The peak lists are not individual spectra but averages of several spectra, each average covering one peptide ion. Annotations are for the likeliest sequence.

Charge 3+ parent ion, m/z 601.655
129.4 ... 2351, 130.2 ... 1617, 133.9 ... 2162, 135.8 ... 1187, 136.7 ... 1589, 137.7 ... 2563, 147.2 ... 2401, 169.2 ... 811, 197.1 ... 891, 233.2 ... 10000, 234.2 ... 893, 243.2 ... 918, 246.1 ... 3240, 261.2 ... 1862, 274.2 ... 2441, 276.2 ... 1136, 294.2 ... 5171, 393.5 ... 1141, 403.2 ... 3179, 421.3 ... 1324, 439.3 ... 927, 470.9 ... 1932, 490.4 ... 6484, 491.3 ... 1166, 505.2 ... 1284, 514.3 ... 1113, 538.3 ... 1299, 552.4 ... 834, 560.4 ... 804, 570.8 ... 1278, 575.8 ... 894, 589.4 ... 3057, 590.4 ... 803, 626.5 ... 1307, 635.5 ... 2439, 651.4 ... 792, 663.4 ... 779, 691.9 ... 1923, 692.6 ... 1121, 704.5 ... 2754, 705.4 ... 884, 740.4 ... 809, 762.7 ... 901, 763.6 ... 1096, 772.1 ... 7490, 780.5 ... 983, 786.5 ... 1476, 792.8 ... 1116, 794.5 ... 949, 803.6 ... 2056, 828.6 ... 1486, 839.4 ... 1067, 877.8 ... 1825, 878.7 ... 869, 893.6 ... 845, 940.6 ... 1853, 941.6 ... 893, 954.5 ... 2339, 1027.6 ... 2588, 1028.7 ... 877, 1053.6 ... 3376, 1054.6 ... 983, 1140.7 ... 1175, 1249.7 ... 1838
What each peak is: 147.2 y(1) +K, 294.2 y(2) +F, 490.4 y(4) +PV, 246.1 y(4)++, 589.4 y(5) +V, 704.5 y(6) +D, 803.6 y(7) +V, 940.6 y(8) +H, 470.9 y(8)++, 1027.6 y(9) +S, 514.3 y(9)++, 1140.7 y(10) +L, 570.8 y(10)++, 635.5 y(11)++ +E, 691.9 y(12)++ +L, 772.1 y(13)++ +C[Carbamidomethyl], 828.6 y(14)++ +L, 261.2 b(2) +FL, 421.3 b(3) +C[Carbamidomethyl], 663.4 b(5) +LE, 786.5 y(7)-NH3, 626.5 y(11)-H2O++, 243.2 b(2)-H2O, 403.2 b(3)-H2O, 233.2 a(2), 393.5 y(3) or y(7)-H2O++, 491.3 y(4) M+1, 590.4 y(5) M+1, 705.4 y(6) M+1, 941.6 y(8) M+1, 1028.7 y(9) M+1
Call: FLC[Carbamidomethyl]LELSHVDVPVFK
Probability: 0.99
Could also be: none in contention
Modified residues: carbamidomethylation on C3
Elemental formula: C85H131N19O22S
Explained intensity: 63%

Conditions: The specimen is from Zea mays. MS/MS fragmentation: HCD. Fragment m/z values are accurate only to about 0.5.